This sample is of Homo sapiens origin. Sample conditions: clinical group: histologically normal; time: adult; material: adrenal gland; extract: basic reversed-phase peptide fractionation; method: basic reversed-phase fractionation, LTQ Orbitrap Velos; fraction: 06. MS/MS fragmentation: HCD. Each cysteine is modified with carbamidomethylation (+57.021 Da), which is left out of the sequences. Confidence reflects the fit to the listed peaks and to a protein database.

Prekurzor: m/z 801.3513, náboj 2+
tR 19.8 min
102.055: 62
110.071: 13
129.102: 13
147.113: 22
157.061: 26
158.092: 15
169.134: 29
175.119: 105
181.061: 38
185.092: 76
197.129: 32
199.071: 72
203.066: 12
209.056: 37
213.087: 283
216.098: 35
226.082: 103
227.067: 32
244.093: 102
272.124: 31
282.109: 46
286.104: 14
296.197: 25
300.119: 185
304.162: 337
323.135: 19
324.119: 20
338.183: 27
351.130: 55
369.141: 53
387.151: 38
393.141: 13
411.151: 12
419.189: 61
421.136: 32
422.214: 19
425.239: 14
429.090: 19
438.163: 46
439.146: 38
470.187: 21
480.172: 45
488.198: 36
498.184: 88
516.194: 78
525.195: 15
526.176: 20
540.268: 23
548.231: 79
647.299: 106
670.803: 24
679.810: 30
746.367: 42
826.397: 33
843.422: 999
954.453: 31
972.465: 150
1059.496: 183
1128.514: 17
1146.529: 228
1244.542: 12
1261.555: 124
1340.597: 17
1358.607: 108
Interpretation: ENPDSSEPVVEDER - high
Mass error: +1.7 ppm
Bond coverage: 12 of 13
Organism: Homo sapiens
Ions assigned: 843.422 = y7 | 304.162 = y2 | 213.087 = int PD | 1146.529 = y10 | 300.119 = int PDS | 1059.496 = y9 | 972.465 = y8 | 1261.555 = y11 | 1358.607 = y12 | 647.299 = y5 | 175.119 = y1 | 226.082 = b2-H2O | 244.093 = b2 | 548.231 = y4 | 516.194 = int PDSSE | 185.092 = int PD-CO | 102.055 = a1 | 419.189 = y3 | 438.163 = b4-H2O | 282.109 = int PDS-H2O | 746.367 = y6 | 387.151 = int PDSS | 439.146 = b4-NH3 | 216.098 = a2 | 826.397 = y7-NH3 | 227.067 = b2-NH3 | 197.129 = int PV | 954.453 = y8-H2O | 679.810 = y12 2+ | 169.134 = int PV-CO | 296.197 = int PVV | 670.803 = y12-H2O 2+ | 540.268 = int PVVED | 526.176 = b5-NH3 | 324.119 = b3-NH3 | 323.135 = b3-H2O | 422.214 = y7 2+ | 1340.597 = y12-H2O | 1128.514 = y10-H2O | 525.195 = b5-H2O | 158.092 = y1-NH3 | 425.239 = int EPVV | 203.066 = int DS